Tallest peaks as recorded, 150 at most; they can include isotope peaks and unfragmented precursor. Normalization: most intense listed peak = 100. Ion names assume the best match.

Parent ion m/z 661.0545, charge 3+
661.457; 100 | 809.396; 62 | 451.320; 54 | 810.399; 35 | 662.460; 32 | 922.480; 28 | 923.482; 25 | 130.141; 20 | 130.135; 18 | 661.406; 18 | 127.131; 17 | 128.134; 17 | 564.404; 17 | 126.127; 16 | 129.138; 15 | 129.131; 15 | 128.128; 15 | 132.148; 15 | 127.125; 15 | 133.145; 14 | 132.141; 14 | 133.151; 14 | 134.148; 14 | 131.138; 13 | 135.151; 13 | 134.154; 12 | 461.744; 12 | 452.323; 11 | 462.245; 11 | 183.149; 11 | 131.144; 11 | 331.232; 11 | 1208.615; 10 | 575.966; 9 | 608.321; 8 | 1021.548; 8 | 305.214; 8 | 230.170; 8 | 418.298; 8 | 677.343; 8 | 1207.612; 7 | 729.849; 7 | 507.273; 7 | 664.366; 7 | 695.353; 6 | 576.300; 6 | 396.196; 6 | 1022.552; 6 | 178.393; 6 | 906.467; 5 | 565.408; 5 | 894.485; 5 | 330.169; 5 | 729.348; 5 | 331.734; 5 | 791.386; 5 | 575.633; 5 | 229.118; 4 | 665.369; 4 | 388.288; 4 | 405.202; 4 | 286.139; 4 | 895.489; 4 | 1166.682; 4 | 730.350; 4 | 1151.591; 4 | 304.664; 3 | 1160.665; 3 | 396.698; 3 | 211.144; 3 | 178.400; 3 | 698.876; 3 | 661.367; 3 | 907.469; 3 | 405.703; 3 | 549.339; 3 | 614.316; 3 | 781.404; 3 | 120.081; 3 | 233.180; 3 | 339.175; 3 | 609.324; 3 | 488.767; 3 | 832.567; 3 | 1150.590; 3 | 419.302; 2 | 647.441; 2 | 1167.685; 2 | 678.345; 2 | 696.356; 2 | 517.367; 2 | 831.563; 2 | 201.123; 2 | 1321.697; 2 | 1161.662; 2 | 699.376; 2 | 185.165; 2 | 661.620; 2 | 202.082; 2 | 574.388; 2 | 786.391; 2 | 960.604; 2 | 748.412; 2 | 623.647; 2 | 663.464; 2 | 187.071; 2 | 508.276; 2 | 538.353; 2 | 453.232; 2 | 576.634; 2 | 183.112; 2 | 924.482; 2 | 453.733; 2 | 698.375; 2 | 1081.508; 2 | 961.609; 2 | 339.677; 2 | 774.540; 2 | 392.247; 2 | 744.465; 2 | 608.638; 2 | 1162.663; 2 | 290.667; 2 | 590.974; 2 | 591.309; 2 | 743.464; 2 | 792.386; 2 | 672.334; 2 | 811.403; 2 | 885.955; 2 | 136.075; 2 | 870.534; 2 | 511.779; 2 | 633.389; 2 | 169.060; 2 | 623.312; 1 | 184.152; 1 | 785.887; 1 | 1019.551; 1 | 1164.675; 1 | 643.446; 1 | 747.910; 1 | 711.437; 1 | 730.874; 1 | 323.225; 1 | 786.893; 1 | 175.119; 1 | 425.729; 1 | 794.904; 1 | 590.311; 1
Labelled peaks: y1 (451.32), y2 (564.40), y3^2 (331.23), y4 (774.54), y5 (831.56), y6 (960.60), b1 (392.25), b2 (507.27), b3 (608.32), b4 (695.35), b5 (809.40), b6 (922.48), b7 (1021.55), b8 (1150.59), b9 (1207.61), y3-H2O (643.45), b3-H2O (590.31), b4-H2O (677.34), b5-H2O (791.39), a5 (781.40), a6 (894.49), internal EG-H2O (169.06), internal LP-CO (183.15), internal EG (187.07), internal VE-CO (201.12), internal SN (202.08), internal LP (211.14), internal VE (229.12), internal VEG (286.14), intact tag (305.21), reporter ion (126.13), reporter ion (127.13), reporter ion (127.13), reporter ion (128.13), reporter ion (128.13), reporter ion (129.13), reporter ion (129.14), reporter ion (130.14), reporter ion (130.14), reporter ion (131.14), reporter ion (131.14), reporter ion (132.14), reporter ion (132.15), reporter ion (133.15), reporter ion (133.15), reporter ion (134.15), reporter ion (134.15), reporter ion (135.15), internal LP-CO 13C (184.15), y3^2 13C (331.73), y1 13C (452.32), b2 13C (508.28), y2 13C (565.41), b3 13C (609.32), b4-H2O 13C (678.35), b4 13C (696.36), b5-H2O 13C (792.39), b5 13C (810.40), b5 13C2 (811.40), a6 13C (895.49), b6 13C (923.48), b6 13C2 (924.48), y6 13C (961.61), b7 13C (1022.55), b8 13C (1151.59), b9 13C (1208.62)
Top hit: [TMTpro]-SDTSNLVEGLPIK[TMTpro]
Estimated probability: 0.99
Chemical formula: C75[13C]14H151N17[15N]4O28
Theoretical neutral mass: 1980.1389 Da
Error: +1.4 ppm
Explained intensity: 63%
Cleavages seen: 12 of 12
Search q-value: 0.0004
Stretches of unproven order: none

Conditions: This sample is of Saccharomyces cerevisiae origin. Sample conditions: strain: W303; material: cells; genotype: wild type; medium: YEPD (yeast extract, peptone, glucose); method: TMT isobaric labelling. Enzyme: trypsin. Tandem mass spectra were obtained by HCD.